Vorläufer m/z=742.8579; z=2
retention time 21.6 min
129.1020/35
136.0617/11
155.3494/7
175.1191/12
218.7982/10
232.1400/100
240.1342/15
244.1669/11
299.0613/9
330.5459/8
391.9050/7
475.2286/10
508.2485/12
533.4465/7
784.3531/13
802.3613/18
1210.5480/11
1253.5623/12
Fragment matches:
175.1191 y1 +R
232.1400 y2 +G
475.2286 y5 +GAD
802.3613 y8 +PTE
508.2485 y10++ +GR
1253.5623 b12
784.3531 y8-H2O
1210.5480 y12-NH3
240.1342 b2-H2O
Peptide candidates:
#1 EKPDGRPTEGADGR	highly likely
Calculated mass: 1483.7015 Da
Precursor error: -0.2 ppm
Explained intensity: 66%
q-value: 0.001
Observed mass: 1483.701 Da

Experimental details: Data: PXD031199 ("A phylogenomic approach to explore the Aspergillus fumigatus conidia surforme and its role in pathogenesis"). Sample conditions: material: conidial surface peptides (trypsin shaving); medium: potato dextrose agar. The digesting enzyme was trypsin. MS used: Q Exactive HF.